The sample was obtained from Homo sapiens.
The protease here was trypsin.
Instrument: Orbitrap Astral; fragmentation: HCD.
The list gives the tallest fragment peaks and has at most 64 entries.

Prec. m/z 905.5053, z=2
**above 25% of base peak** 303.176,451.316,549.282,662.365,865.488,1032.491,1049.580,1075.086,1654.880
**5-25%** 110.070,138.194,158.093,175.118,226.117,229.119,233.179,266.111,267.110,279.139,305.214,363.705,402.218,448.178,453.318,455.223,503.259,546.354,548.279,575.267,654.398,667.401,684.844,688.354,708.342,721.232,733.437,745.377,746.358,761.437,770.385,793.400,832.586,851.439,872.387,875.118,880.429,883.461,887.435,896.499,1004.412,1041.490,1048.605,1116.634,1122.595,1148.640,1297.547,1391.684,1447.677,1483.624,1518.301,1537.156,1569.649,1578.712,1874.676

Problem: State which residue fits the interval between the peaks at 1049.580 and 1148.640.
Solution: The spacing comes out at 99.060. That corresponds to valine (V), residue mass 99.068.

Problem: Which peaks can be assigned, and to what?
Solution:
mz,ion
451.316,y1 +K[TMTpro]
667.401,y3 +SE
865.488,y5 +PT
1049.580,y7 +PS
1148.640,y8 +V
549.282,b2 +[TMTpro]-ED
662.365,b3 +L
761.437,b4 +V
733.437,a4
896.499,precursor-18^2+
305.214,tag ion

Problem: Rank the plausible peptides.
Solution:
#1 [TMTpro]-EDLVPSPTSEK[TMTpro] [near certain, 99%]

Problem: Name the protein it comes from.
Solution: Dystrobrevin alpha (DTNA, Q9Y4J8), residues 657 to 667.

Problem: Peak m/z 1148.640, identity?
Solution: The ion observed at m/z 1148.640 is y8. It represents the last 8 residues (VPSPTSEK), charge 1+.